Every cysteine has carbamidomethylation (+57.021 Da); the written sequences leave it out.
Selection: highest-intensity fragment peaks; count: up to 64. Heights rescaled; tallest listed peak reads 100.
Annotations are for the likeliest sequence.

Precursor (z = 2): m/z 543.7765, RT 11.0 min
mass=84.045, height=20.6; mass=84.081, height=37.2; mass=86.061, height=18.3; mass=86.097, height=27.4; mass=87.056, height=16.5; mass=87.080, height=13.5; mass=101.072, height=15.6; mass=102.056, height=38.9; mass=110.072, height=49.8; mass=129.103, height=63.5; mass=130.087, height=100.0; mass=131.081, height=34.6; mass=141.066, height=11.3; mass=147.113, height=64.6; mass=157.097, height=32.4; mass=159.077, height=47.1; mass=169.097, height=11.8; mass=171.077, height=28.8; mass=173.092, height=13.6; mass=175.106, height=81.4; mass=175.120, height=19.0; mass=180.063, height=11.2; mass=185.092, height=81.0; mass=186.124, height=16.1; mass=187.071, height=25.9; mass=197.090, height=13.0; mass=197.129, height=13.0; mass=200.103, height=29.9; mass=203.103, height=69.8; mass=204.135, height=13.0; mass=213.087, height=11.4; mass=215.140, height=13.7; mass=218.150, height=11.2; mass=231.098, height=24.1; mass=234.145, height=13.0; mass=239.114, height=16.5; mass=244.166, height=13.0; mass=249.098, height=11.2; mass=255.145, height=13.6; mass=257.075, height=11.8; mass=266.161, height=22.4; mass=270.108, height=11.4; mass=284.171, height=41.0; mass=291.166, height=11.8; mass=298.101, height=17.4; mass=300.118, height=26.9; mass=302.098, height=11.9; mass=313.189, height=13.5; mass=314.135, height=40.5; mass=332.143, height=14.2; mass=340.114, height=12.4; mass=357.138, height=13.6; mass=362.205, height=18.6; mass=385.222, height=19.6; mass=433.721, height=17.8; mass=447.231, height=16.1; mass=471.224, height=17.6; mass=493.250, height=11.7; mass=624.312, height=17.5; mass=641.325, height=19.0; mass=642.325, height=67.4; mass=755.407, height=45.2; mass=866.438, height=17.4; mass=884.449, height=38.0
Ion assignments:
m/z 84.045: Imm-E-H2O
m/z 84.081: Imm-K-NH3
m/z 86.097: Imm-L/I
m/z 101.072: Imm-Q
m/z 102.056: Imm-E
m/z 110.072: Imm-H
m/z 129.103: y1-H2O
m/z 130.087: y1-NH3
m/z 147.113: y1
m/z 175.106: a2
m/z 185.092: b2-H2O
m/z 203.103: b2
m/z 213.087: internal TE-H2O
m/z 231.098: internal TE
m/z 239.114: internal TH
m/z 266.161: y2-H2O
m/z 284.171: y2
m/z 314.135: b3-H2O
m/z 332.143: b3
m/z 385.222: y3
m/z 433.721: y7-H2O(2+)
m/z 493.250: y8(2+)
m/z 624.312: y5-H2O
m/z 642.325: y5
m/z 755.407: y6
m/z 866.438: y7-H2O
m/z 884.449: y7
Potential peptides: {"TTEIEQTHK": "99%"}
PTMs: none; Molecular formula: C45H75N13O18; Theoretical neutral mass: 1085.5353 Da; Error: +2.9 ppm; Matched intensity: 62%; Organism: Caenorhabditis elegans; Neutral mass: 1085.538 Da

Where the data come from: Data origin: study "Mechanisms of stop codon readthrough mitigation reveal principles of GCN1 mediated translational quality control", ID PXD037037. The study covers Caenorhabditis elegans and Homo sapiens. Protease for the digest: trypsin. How were the spectra acquired? On Q Exactive HF, using HCD.